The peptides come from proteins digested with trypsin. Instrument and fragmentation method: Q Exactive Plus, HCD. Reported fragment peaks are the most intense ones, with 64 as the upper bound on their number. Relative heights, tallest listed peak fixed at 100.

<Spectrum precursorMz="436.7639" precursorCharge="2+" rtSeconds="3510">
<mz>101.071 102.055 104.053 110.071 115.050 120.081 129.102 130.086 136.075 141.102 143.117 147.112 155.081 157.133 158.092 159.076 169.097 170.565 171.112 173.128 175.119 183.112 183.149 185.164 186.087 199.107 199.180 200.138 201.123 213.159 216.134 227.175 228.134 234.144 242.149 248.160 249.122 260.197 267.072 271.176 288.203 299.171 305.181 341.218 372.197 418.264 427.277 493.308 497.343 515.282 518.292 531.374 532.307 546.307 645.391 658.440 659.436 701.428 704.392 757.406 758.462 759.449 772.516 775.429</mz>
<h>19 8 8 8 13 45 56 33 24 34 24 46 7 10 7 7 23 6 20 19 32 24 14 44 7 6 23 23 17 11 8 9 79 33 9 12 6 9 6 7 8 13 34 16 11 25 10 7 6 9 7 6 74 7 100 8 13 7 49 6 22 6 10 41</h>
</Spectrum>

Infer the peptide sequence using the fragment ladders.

Precursor neutral mass is 871.513 Da (m/z 436.7639, charge state 2+).

Beginning at water plus a proton (19.018), read the y ions from the C-terminus:
y1 147.112: +128.094 = K
y2 234.144: +87.032 = S
y3 305.181: +71.037 = A
y4 418.264: +113.083 = L/I
y5 532.307: +114.043 = N
y6 645.391: +113.084 = L/I
The whole peptide (MH+) lies 227.13 above the last y ion, matching a gap, perhaps A + R, or L/I + N, or Q + V

Beginning at a proton (1.007), read the b ions from the N-terminus:
b ion 115.050: +114.043 = perhaps N, or G + G
b ion 228.134: +113.084 = L/I
b ion 341.218: +113.084 = L/I

Together the steps give (114.043 Da)LLNLASK, with each open stretch written as its mass. Mass does not tell L from I, so L stands for either.

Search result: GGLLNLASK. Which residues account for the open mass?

114.043 Da is GG, whose residues add up to 114.043.
Whole peptide: calculated 871.513 Da, measured 871.513.

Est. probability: 99%
Assigned peaks:
mz,ion
115.050,b2
129.102,y1-H2O
130.086,y1-NH3
143.117,int(GL-CO)
147.112,y1
159.076,int(AS)
171.112,int(GL)
199.180,int(LL-CO)
200.138,a3
201.123,y4-NH3^2
216.134,y2-H2O
227.175,int(LL)
228.134,b3
234.144,y2
299.171,int(NLA)
305.181,y3
341.218,b4
418.264,y4
515.282,y5-NH3
532.307,y5
645.391,y6